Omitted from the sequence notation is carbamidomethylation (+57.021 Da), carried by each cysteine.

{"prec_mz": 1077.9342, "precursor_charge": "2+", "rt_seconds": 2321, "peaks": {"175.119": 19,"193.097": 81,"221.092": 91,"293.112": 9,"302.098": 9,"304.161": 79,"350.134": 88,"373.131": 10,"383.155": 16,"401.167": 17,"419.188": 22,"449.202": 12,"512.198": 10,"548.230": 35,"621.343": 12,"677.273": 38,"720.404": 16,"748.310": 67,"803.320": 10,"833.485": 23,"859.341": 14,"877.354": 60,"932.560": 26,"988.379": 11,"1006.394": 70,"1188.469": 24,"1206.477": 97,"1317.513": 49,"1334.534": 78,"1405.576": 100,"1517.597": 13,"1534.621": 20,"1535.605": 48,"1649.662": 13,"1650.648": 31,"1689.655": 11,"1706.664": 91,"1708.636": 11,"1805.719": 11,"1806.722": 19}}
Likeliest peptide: GYEVGDEAQEAEEAEEDER [99%]
PTMs: none
Error: +1.4 ppm
Cleavages seen: 15 of 18
Taxon: Sordaria macrospora
Observed mass: 2153.854 Da
Order not fixed by the main ion series: G1-Y2, G5-D6, E10-A11
Assignments: {"175.12": "y1+", "304.16": "y2+", "419.19": "y3+", "548.23": "y4+", "677.27": "y5+", "748.31": "y6+", "877.35": "y7+", "1006.39": "y8+", "1206.48": "y10+", "1334.53": "y11+", "1405.58": "y12+", "1534.62": "y13+", "1706.66": "y15+", "1805.72": "y16+", "221.09": "b2+", "350.13": "b3+", "449.20": "b4+", "859.34": "y7-H2O+", "988.38": "y8-H2O+", "1188.47": "y10-H2O+", "1317.51": "y11-NH3+", "1517.60": "y13-NH3+", "803.32": "b8-H2O+", "193.10": "a2+", "293.11": "int(YE)", "302.10": "int(GDE)", "401.17": "int(EVGD)", "1806.72": "y16+ 13C"}

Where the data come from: Biological source: Sordaria macrospora. Digestion was done with trypsin.